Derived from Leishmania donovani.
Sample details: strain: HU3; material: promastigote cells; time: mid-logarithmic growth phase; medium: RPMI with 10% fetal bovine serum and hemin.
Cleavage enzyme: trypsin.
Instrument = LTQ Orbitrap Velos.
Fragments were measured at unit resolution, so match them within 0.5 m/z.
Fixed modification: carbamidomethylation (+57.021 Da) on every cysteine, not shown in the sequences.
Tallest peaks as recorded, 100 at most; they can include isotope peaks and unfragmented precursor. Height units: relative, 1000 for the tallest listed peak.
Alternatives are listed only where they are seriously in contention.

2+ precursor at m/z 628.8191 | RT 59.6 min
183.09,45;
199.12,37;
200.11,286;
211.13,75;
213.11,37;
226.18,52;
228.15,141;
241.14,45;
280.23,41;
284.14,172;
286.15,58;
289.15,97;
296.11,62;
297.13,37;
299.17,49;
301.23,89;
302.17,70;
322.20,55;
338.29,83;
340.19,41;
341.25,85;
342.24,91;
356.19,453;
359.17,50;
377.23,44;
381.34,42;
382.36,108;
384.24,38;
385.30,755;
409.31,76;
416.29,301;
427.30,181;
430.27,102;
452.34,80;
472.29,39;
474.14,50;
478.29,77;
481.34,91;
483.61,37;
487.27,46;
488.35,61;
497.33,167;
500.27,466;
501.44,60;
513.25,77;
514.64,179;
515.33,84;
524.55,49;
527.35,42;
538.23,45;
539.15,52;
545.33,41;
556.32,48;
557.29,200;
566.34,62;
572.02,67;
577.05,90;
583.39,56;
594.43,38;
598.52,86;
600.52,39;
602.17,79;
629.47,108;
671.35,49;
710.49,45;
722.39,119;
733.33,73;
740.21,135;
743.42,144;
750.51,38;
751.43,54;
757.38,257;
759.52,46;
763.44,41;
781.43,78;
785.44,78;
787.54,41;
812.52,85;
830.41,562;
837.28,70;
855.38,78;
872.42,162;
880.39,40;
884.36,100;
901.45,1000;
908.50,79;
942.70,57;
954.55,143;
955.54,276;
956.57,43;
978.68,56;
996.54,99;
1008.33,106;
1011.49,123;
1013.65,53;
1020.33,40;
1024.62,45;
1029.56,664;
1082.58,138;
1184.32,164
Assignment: NLQASNEDPIR, high, 99%
Precursor error: +6.3 ppm
Intensity explained: 51%
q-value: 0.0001
Interpreted peaks: 901.45 y8, 385.30 y3, 1029.56 y9, 830.41 y7, 500.27 y4, 356.19 b3, 200.11 a2, 757.38 b7, 427.30 b4, 497.33 b5-NH3, 872.42 b8, 743.42 y6, 228.15 b2, 1082.58 b10, 1011.49 y9-H2O, 812.52 y7-H2O, 515.33 y9++, 338.29 b3-H2O, 855.38 b8-NH3, 409.31 b4-H2O, 211.13 b2-NH3, 501.44 y4 13C